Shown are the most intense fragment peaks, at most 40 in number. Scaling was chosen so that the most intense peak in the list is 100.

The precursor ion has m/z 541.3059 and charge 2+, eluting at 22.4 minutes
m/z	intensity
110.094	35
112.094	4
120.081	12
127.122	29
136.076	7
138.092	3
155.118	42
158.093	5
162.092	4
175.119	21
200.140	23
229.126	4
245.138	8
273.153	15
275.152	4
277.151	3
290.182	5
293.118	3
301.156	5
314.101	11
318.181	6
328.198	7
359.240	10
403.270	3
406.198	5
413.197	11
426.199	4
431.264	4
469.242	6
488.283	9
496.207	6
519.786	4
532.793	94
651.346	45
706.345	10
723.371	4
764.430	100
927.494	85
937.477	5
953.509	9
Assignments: 175.119 -> y1, 359.240 -> y3, 488.283 -> y4, 651.346 -> y5, 764.430 -> y6, 927.494 -> y7, 155.118 -> b1, 318.181 -> b2, 431.264 -> b3, 723.371 -> b5, 158.093 -> y1-NH3, 301.156 -> b2-NH3, 706.345 -> b5-NH3, 127.122 -> a1, 403.270 -> a3, 532.793 -> p-NH3++, 406.198 -> int. LYE, 136.076 -> immonium Y
Proposed sequence: (+26.02)-KYLYEIAR
Confidence: 0.90
Also possible: n/a
Modifications: an acetaldehyde adduct on the N-terminus; Precursor mass error: +0.4 ppm; Explained intensity: 72%; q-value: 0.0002

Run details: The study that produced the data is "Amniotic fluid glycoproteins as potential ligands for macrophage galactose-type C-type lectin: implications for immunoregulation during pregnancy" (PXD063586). Sample from Homo sapiens. Experimental condition: material: amniotic fluid. Enzyme used for proteolysis: trypsin. Acquisition instrument: Orbitrap Exploris 480.